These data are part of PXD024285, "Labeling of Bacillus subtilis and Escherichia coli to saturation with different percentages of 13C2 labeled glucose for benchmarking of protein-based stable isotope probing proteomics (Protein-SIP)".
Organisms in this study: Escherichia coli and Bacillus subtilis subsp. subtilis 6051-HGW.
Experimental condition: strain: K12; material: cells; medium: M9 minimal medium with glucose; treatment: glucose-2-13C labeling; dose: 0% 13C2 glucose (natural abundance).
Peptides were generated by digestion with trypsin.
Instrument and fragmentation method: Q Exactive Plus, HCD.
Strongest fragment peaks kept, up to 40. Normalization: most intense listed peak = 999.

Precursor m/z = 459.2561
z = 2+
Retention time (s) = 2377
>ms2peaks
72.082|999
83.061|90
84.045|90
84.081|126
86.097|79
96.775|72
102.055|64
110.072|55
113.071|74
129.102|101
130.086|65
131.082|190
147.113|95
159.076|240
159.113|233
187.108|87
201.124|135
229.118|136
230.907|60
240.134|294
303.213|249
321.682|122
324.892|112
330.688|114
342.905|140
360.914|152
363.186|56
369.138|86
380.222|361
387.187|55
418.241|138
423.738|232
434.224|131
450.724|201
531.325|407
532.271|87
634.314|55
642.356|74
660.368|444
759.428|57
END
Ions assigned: 147.113 y1; 303.213 y2; 418.241 y3; 531.325 y4; 660.368 y5; 330.688 y5(2+); 380.222 y6(2+); 423.738 y7(2+); 159.076 b2; 387.187 b4; 129.102 y1-H2O; 130.086 y1-NH3; 642.356 y5-H2O; 321.682 y5-H2O(2+); 240.134 b3-H2O; 131.082 a2; 159.113 int(SV-CO); 187.108 int(SV); 201.124 int(VE-CO); 229.118 int(VE); 72.082 V immonium; 84.045 E-H2O immonium; 84.081 K-NH3 immonium; 86.097 L/I immonium; 102.055 E immonium
Rank 1: ASVEIDRK
Probability: 0.99
PTMs: none; Monoisotopic mass: 916.4978 Da; Error: -0.2 ppm; Cleavages seen: 7 of 7; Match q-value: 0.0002; Protein match: Large ribosomal subunit protein bL20 (rplT, P0A7L5); Order not fixed by the main ion series: none